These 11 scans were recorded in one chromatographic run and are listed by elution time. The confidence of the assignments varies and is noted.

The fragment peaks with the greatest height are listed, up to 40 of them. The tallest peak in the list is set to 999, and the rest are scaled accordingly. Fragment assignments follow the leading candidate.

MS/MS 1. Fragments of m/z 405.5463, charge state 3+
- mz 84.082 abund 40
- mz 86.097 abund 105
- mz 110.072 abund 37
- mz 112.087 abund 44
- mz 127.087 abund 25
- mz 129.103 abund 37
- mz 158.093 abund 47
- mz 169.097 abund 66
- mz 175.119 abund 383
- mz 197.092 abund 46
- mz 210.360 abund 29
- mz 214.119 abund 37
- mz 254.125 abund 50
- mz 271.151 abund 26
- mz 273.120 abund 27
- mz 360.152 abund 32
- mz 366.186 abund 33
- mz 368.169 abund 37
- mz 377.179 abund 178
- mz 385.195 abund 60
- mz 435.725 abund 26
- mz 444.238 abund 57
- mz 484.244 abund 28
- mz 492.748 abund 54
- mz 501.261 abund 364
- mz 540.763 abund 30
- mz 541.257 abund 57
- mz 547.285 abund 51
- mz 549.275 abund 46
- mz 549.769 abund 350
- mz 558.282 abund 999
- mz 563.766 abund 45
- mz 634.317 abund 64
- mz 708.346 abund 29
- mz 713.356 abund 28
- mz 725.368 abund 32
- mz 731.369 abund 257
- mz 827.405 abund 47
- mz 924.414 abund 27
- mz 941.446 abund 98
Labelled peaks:
y1: 175.119
y3: 377.179
y5: 547.285
y6: 634.317
y7: 731.369
y7 2+: 366.186
y8 2+: 444.238
y9 2+: 501.261
y10 2+: 558.282
b2: 214.119
b7: 725.368
y1-NH3: 158.093
y2-NH3: 273.120
y3-NH3: 360.152
y7-H2O: 713.356
y8-NH3 2+: 435.725
y9-NH3 2+: 492.748
y10-H2O 2+: 549.275
y10-NH3 2+: 549.769
b2-NH3: 197.092
b7-NH3: 708.346
NR internal: 271.151
NNR internal: 385.195
L/I immonium: 86.097
R-NH3 immonium: 112.087
Best candidate: VNNRPSGISDR
Confidence: favoured
Neutral mass: 1213.617 Da

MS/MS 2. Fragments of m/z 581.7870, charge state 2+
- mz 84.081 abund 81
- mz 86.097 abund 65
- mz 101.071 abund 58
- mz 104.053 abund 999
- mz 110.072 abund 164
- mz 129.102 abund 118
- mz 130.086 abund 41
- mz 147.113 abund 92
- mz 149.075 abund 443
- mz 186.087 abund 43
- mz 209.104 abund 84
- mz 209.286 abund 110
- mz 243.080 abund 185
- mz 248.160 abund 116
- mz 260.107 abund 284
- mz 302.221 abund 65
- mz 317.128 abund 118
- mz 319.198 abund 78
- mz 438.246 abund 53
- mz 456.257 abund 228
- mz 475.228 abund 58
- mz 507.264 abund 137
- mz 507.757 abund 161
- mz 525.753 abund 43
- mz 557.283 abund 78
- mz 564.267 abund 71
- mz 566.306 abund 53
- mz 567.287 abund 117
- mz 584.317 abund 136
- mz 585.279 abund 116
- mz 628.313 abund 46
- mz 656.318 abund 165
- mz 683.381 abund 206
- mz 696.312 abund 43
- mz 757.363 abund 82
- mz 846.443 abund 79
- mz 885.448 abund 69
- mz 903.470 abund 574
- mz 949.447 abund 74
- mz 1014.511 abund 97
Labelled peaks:
y1: 147.113
y2: 248.160
y3: 319.198
y4: 456.257
y5: 584.317
y6: 683.381
y7: 846.443
y8: 903.470
b2: 260.107
b3: 317.128
y1-H2O: 129.102
y1-NH3: 130.086
y4-H2O: 438.246
y5-H2O: 566.306
y5-NH3: 567.287
y9-NH3: 1014.511
y9-H2O 2+: 507.264
y9-NH3 2+: 507.757
b2-NH3: 243.080
QG internal: 186.087
HA internal: 209.104
K-NH3 immonium: 84.081
Q immonium: 101.071
M immonium: 104.053
H immonium: 110.072
Best candidate: MQGYVQHATK
Confidence: secure
Mass error: -0.5 ppm
Explained intensity: 74%
Neutral mass: 1161.559 Da

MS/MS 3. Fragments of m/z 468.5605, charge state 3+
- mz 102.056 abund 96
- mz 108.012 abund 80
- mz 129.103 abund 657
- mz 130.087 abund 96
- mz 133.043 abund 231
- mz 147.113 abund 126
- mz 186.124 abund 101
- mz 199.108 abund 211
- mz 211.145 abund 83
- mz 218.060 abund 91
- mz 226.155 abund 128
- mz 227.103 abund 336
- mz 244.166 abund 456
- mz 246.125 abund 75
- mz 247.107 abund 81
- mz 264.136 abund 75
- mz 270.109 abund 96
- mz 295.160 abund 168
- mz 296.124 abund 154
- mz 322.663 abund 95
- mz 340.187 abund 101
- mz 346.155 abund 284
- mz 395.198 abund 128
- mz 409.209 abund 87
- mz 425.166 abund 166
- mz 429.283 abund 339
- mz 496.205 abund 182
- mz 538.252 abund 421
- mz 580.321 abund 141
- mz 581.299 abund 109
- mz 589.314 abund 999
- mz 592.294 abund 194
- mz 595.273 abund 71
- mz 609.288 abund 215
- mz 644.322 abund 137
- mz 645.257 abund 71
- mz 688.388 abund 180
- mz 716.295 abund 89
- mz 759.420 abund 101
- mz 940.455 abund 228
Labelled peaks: none
Best candidate: unassigned
Neutral mass: 1402.660 Da

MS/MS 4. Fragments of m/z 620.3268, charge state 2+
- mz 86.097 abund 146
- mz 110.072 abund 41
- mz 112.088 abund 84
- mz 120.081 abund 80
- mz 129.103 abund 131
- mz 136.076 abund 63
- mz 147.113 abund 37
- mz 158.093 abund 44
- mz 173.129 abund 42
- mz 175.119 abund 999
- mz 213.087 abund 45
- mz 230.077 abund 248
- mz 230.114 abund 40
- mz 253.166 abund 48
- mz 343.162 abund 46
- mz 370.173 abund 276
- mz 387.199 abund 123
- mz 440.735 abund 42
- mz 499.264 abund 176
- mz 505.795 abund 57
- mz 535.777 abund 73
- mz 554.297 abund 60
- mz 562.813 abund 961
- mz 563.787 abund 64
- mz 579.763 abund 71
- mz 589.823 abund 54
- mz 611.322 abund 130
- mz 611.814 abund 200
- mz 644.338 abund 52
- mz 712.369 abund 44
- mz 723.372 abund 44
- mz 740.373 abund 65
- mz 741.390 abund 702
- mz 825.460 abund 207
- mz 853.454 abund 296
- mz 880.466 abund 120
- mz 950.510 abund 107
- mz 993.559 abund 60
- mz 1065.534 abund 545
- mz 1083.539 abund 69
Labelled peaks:
y1: 175.119
y3: 387.199
y6: 644.338
y7: 741.390
b3: 343.162
b4: 499.264
b7: 740.373
b8: 853.454
b9: 950.510
b10: 1065.534
y1-NH3: 158.093
y3-NH3: 370.173
y8-NH3: 880.466
y8-NH3 2+: 440.735
a8: 825.460
parent-H2O 2+: 611.322
parent-NH3 2+: 611.814
PD internal: 213.087
L/I immonium: 86.097
R-NH3 immonium: 112.088
Best candidate: (fo)-VNTRPSGIPDR
Confidence: favoured
Next best: VNT(fo)RPSGIPDR (outside chance)
Neutral mass: 1238.639 Da

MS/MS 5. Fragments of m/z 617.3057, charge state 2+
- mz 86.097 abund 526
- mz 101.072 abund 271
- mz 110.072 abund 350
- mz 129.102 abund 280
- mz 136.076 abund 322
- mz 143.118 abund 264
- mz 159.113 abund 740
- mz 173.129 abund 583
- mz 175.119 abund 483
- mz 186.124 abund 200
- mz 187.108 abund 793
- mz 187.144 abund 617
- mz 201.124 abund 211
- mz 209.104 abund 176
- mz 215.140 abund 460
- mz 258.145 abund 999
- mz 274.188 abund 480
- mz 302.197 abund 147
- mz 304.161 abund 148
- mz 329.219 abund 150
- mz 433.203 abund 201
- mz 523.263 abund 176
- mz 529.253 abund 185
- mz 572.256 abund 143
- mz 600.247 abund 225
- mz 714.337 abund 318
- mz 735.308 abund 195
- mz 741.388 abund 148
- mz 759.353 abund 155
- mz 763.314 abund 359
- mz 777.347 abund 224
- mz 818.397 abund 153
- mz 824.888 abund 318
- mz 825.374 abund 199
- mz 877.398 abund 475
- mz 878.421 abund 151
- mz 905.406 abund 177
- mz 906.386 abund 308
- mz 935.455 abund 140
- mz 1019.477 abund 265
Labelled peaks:
y1: 175.119
y2: 304.161
y3: 433.203
y6: 777.347
y7: 906.386
y8: 1019.477
b2: 215.140
a2: 187.144
L/I immonium: 86.097
Q immonium: 101.072
Best candidate: TLIEQTN(deam)EER
Confidence: favoured
Next best: TLIEQ(deam)TNEER (outside chance)
Neutral mass: 1232.597 Da

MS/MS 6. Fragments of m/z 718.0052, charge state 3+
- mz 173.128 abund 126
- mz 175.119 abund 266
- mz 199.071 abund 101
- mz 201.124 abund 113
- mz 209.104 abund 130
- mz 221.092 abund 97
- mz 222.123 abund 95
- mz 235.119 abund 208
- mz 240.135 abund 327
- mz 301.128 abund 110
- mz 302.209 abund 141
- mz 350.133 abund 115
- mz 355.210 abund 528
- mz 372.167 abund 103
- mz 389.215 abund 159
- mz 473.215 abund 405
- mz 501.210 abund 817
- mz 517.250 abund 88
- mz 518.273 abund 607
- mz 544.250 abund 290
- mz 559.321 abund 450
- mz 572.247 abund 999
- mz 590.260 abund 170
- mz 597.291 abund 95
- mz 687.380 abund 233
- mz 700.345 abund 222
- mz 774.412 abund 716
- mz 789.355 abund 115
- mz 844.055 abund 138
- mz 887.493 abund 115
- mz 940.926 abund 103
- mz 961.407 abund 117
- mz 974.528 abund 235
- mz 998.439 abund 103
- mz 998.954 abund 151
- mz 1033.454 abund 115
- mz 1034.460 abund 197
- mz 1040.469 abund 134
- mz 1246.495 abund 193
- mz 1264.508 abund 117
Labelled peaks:
y1: 175.119
y3: 389.215
y5: 559.321
y6: 687.380
y7: 774.412
y8: 887.493
y9: 974.528
b2: 235.119
b5: 517.250
b9: 961.407
b12: 1264.508
y19-NH3 2+: 998.954
b12-H2O: 1246.495
Best candidate: HPGPQAEEDSESLSQGLVDR picked at isotope +1
Confidence: secure
Explained intensity: 32%
Neutral mass: 2150.994 Da (M+1 peak)

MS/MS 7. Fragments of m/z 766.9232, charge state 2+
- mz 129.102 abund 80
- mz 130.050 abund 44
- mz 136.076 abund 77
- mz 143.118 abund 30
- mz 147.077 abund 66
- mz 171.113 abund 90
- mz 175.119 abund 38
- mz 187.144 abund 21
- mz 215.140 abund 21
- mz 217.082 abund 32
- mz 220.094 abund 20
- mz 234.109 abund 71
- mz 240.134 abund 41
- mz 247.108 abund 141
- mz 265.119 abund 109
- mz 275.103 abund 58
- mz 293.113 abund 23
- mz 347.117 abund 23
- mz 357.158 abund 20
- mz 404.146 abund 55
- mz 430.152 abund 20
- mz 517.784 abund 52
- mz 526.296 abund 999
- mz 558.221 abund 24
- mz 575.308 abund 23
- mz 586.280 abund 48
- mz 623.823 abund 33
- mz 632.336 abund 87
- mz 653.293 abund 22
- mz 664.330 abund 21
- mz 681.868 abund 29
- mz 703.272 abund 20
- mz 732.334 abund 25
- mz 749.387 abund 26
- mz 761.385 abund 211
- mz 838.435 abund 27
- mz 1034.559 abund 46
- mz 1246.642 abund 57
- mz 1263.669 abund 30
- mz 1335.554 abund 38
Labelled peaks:
y1: 175.119
y5: 586.280
y9 2+: 526.296
y11: 1263.669
y11 2+: 632.336
y12 2+: 681.868
b2: 171.113
y7-NH3: 838.435
y9-NH3: 1034.559
y9-NH3 2+: 517.784
y11-NH3: 1246.642
y11-NH3 2+: 623.823
a2: 143.118
Best candidate: AVVPDPVLRPC(cam)PGR
Confidence: probable
Mass error: +1.6 ppm
Explained intensity: 54%
Neutral mass: 1531.832 Da

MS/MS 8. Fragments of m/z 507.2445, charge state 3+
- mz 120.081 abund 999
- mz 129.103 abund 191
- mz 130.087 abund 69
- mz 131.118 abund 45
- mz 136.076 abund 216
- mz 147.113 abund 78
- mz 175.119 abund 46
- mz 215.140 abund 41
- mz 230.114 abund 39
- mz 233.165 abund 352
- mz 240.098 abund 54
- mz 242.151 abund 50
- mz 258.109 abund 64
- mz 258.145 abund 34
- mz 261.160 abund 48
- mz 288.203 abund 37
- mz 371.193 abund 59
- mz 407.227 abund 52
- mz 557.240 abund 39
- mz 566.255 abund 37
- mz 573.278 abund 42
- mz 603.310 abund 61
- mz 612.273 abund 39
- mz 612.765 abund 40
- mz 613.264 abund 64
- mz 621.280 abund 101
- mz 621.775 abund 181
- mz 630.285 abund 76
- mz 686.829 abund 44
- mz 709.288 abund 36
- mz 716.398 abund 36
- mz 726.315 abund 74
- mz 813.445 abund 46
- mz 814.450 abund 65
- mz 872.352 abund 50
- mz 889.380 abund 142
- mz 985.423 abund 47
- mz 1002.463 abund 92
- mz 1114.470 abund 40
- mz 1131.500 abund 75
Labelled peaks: none
Best candidate: unassigned
Neutral mass: 1518.712 Da

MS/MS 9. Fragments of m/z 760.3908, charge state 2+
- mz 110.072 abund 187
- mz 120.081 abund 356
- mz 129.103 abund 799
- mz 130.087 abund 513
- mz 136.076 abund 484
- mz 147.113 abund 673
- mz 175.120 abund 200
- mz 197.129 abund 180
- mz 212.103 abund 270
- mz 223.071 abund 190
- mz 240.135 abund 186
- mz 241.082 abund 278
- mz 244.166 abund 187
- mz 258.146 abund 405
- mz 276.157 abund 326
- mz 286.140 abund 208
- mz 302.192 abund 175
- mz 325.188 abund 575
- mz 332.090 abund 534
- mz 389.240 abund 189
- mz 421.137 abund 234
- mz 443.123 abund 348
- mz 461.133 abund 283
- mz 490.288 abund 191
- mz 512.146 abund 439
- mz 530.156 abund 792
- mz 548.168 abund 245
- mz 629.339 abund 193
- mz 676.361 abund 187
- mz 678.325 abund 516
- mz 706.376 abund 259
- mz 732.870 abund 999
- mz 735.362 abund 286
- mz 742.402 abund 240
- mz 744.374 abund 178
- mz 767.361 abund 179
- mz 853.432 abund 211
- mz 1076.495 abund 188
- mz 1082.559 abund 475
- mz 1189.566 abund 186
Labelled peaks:
y1: 147.113
b2: 197.129
b3: 325.188
y1-H2O: 129.103
y1-NH3: 130.087
y2-NH3: 258.146
Y immonium: 136.076
Best candidate: (+26)-IGQVNTYTDNLQK
Confidence: outside chance
Neutral mass: 1518.767 Da

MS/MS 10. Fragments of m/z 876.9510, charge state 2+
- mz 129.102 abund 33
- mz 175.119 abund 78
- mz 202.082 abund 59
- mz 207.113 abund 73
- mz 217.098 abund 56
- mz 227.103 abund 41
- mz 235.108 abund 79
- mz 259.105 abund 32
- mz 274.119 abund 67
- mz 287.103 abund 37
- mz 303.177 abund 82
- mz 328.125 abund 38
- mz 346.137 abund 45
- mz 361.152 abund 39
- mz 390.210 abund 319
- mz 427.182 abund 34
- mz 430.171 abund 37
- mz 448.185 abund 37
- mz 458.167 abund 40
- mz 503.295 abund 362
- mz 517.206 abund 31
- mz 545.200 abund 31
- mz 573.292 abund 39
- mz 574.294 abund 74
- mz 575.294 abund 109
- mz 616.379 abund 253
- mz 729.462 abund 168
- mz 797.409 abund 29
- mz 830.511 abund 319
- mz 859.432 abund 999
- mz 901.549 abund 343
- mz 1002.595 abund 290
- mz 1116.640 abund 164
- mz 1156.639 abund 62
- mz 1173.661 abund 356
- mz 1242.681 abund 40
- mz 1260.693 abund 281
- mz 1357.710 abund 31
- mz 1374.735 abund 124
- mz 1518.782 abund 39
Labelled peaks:
y1: 175.119
y3: 303.177
y4: 390.210
y5: 503.295
y6: 616.379
y7: 729.462
y8: 830.511
y9: 901.549
y10: 1002.595
y11: 1116.640
y12: 1173.661
y13: 1260.693
y14: 1374.735
y16: 1518.782
b2: 235.108
y12-NH3: 1156.639
y13-H2O: 1242.681
y14-NH3: 1357.710
b2-H2O: 217.098
b3-H2O: 274.119
b4-H2O: 361.152
a2: 207.113
SN internal: 202.082
GSN internal: 259.105
SGSN internal: 346.137
Best candidate: FSGSNSGNTATLLISGAR
Confidence: favoured
Neutral mass: 1751.887 Da

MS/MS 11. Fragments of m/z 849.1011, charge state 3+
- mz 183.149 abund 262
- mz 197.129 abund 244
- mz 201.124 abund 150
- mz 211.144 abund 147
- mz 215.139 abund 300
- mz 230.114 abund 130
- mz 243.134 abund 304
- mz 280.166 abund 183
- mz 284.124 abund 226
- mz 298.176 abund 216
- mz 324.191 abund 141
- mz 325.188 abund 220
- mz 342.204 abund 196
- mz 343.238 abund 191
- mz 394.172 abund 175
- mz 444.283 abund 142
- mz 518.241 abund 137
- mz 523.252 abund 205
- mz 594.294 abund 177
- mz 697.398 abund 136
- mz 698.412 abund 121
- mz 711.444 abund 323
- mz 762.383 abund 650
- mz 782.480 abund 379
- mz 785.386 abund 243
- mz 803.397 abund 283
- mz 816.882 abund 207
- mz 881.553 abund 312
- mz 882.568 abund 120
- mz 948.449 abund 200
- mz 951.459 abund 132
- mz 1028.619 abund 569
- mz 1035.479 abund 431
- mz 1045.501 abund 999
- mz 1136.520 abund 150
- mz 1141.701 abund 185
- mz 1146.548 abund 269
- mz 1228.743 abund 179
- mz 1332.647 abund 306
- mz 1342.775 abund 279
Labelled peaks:
y3: 394.172
y5: 594.294
y7: 762.383
y9: 948.449
y10: 1035.479
y10 2+: 518.241
y11: 1136.520
y13: 1332.647
b2: 243.134
b3: 342.204
b7: 803.397
b3-H2O: 324.191
b7-H2O: 785.386
a2: 215.139
PLS-H2O internal: 280.166
GEP internal: 284.124
PLS internal: 298.176
Best candidate: EIVMTQTPLSLPVTSGEPASISC(cam)K
Confidence: uncertain
Neutral mass: 2544.281 Da

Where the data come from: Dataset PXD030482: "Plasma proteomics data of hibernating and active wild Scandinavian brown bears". Material from Ursus arctos arctos was analysed. Sample details: material: blood plasma (EDTA); extract: 50K MWCO filter permeate. Enzyme: trypsin. The mass spectrometer used was Q Exactive HF, with HCD as the fragmentation method.